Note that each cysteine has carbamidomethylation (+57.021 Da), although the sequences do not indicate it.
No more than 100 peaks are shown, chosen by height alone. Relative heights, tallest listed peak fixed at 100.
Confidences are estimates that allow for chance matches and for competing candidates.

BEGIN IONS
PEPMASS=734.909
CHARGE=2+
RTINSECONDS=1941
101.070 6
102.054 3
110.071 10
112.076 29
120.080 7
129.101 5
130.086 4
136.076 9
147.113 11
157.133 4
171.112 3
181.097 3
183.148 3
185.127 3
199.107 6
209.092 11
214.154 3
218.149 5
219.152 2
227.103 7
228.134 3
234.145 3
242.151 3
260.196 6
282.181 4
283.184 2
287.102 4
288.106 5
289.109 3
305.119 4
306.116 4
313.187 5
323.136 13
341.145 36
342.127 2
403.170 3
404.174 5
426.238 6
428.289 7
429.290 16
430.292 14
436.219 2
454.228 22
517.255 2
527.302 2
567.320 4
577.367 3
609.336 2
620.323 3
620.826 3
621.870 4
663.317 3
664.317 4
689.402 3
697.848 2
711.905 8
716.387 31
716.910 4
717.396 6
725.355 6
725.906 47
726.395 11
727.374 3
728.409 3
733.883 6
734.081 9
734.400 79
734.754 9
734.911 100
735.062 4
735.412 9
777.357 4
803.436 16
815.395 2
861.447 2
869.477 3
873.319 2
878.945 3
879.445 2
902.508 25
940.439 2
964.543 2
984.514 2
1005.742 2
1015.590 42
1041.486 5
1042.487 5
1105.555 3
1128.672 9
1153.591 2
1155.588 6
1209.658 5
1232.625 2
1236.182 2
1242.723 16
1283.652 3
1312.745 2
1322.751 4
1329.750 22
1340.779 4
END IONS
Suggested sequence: [Acetyl]-PSNILVNSRGEIK - very high
Modified residues: acetylation on the N-terminus | Calculated mass: 1467.8045 Da | Matched intensity: 54% | Backbone bonds with an ion: 9 of 12 | Observed mass: 1467.803 Da | Residues whose order the peaks leave open: S8-E11
Peak identities: precursor++ 734.911 | precursor-H2O++ 725.906 | y9 1015.590 | b3 341.145 | a1 112.076 | y8 902.508 | b4 454.228 | y12 1329.750 | y7 803.436 | y11 1242.723 | b3-H2O 323.136 | y1 147.113 | b2-H2O 209.092 | precursor-NH3++ 726.395 | precursor++ isotope 735.412 | y10 1128.672 | b2 227.103 | a2 199.107 | y2 260.196 | a4 426.238 | y1-H2O 129.101 | y11++ 621.870 | y1-NH3 130.086 | b5 567.320 | internal-NI 228.134 | y6 689.402 | Imm-E 102.054 | b4-H2O 436.219

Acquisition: The sample was taken from Homo sapiens. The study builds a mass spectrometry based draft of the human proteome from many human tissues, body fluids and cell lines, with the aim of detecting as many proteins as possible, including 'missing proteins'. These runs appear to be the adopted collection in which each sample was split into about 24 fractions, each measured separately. The peptides come from proteins digested with trypsin. Which fragmentation method? HCD.